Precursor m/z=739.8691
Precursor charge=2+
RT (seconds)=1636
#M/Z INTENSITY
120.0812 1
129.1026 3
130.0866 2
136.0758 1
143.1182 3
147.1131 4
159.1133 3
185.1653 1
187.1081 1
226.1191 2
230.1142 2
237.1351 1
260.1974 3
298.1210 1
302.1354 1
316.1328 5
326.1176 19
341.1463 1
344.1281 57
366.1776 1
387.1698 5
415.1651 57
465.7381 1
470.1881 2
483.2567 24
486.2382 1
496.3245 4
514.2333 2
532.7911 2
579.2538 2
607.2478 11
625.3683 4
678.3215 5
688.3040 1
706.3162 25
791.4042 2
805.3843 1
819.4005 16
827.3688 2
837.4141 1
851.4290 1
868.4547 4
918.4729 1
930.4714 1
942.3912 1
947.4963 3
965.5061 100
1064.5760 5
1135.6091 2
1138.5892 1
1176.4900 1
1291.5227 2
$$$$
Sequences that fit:
1. C[Pyro-carbamidomethyl]SLAVPQDEHVIK 0.70
What each peak is:
| m/z | ion |
|---|---|
| 129.10 | y1-H2O |
| 130.09 | y1-NH3 |
| 147.11 | y1 |
| 226.12 | int(PQ) |
| 237.14 | int(HV) |
| 260.20 | y2 |
| 316.13 | a3 |
| 326.12 | b3-H2O |
| 341.15 | int(PQD) |
| 344.13 | b3 |
| 366.18 | int(EHV) |
| 387.17 | a4 |
| 415.17 | b4 |
| 470.19 | int(PQDE) |
| 483.26 | y8^2+ |
| 486.24 | a5 |
| 496.32 | y4 |
| 514.23 | b5 |
| 532.79 | y9^2+ |
| 607.25 | int(PQDEH) |
| 625.37 | y5 |
| 706.32 | int(PQDEHV) |
| 851.43 | y7-NH3 |
| 868.45 | y7 |
| 947.50 | y8-H2O |
| 965.51 | y8 |
| 1064.58 | y9 |
| 1135.61 | y10 |

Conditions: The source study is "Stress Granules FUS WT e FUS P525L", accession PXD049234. Sample source (organism): Homo sapiens. The sample: material: stress granule immunoprecipitate; genotype: FUS P525L; treatment: anti-GFP pull-down (GFP-G3BP1); stress: sodium arsenite 0.5 mM. Protein digestion was performed with trypsin. Instrument = Orbitrap Exploris 480; fragmentation = HCD.